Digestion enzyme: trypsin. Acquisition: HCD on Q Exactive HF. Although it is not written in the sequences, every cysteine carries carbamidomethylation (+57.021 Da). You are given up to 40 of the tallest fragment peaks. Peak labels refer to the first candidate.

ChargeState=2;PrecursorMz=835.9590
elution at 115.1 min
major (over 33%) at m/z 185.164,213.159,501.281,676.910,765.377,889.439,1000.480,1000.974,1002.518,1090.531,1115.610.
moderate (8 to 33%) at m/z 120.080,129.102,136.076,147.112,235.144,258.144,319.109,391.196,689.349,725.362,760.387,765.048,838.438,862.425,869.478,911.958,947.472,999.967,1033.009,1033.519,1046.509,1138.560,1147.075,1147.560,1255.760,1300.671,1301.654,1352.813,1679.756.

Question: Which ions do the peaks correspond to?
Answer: 258.144 = b3 | 391.196 = y3 | 689.349 = y6 | 760.387 = y7 | 889.439 = y8 | 1002.518 = y9 | 1115.610 = y10 | 1300.671 = y12

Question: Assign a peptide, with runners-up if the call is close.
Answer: ISGLGQLIEAGIQSER (confidence 0.99)

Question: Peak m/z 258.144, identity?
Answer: m/z 258.144 = b3; the first 3 residues (ISG), charge 1+.

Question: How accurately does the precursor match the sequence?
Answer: +2.1 ppm, based on a calculated m/z of 835.9572.